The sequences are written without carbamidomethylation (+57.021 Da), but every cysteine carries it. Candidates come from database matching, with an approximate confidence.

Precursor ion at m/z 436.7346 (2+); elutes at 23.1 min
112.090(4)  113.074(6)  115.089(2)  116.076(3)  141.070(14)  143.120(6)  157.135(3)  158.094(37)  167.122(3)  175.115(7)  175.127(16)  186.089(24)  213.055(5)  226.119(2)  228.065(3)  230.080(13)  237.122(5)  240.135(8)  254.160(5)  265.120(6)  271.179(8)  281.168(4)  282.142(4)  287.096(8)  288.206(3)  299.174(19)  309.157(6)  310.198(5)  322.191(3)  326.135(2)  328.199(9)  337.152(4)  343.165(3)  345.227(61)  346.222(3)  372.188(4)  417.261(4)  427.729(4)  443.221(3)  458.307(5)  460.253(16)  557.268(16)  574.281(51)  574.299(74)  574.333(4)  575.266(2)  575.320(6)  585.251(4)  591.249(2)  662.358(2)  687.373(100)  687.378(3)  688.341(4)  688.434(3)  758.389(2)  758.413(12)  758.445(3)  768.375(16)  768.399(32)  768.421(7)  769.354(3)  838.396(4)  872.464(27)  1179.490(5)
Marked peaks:
288.206 → y2 +IR
345.227 → y3 +G
460.253 → y4 +D
574.299 → y5 +N
687.378 → y6 +I
758.413 → y7 +A
186.089 → b2 +NA
299.174 → b3 +I
328.199 → y3-NH3
443.221 → y4-NH3
557.268 → y5-NH3
282.142 → b3-NH3
158.094 → a2
271.179 → a3
427.729 → prec-H2O^2
872.464 → prec
230.080 → int ND
343.165 → int IND
Plausible peptides:
- NAINDGIR (0.99)
Modified residues: none
Explained intensity: 46%
Cleavages seen: 6 of 7
Source protein: Leukocyte cell-derived chemotaxin-2 (Lect2, O88803)
Location: 85-92
Species: Mus musculus
Neutral mass: 871.455 Da
Order taken from the database: I7-R8

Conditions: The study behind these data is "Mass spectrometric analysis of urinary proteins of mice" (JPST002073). Derived from Mus musculus. Mouse urinary proteins analysed by semiquantitative LC-MS/MS on a TripleTOF 5600. Experimental condition: material: urine. The protease used was trypsin. The experiment used TripleTOF 5600 as its mass spectrometer.